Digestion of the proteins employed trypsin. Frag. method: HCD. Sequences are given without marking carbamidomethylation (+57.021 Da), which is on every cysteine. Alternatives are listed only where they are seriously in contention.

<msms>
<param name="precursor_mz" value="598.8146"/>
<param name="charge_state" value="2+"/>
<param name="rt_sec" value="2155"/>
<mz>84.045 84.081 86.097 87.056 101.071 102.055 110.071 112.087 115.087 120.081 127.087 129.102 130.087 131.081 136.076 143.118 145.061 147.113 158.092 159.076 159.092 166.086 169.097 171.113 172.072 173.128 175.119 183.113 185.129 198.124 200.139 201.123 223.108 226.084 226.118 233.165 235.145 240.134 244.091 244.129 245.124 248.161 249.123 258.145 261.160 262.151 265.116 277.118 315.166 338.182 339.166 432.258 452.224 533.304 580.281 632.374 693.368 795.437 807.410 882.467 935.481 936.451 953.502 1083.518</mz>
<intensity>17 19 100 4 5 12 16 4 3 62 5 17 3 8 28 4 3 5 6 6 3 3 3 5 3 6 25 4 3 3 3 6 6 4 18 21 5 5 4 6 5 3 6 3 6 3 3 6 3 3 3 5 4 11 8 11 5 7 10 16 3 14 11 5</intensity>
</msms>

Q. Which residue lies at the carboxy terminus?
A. Arginine, i.e. R.

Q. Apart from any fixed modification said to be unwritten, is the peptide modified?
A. No, nothing to report.

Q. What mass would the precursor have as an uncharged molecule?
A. 1195.615 Da [(m/z − 1.00728) × 2].

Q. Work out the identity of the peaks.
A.
86.097: Imm-L/I
136.076: Imm-Y
175.119: y1
226.118: b3-18
882.467: y8
632.374: y6
533.304: y5
953.502: y9
131.081: internal AS-28
795.437: y7
159.076: internal AS
158.092: y1-17
201.123: internal VT
244.129: b3
173.128: internal VT-28
171.113: internal VA
240.134: internal SVA-18
432.258: y4
245.124: y2-17
183.113: internal VT-18
143.118: internal VA-28
112.087: Imm-R-17
258.145: internal SVA
262.151: y2
935.481: b10
315.166: b4
145.061: b2

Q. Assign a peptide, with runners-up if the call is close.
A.
1. GSVASYVTGISR (prob. 0.99)
Probably co-isolated: IFENLQNYR (2+), giving b2 261.160, y2 338.182, y3 452.224, y4 580.281, y5 693.368, y6 807.410, y7 936.451, y8 1083.518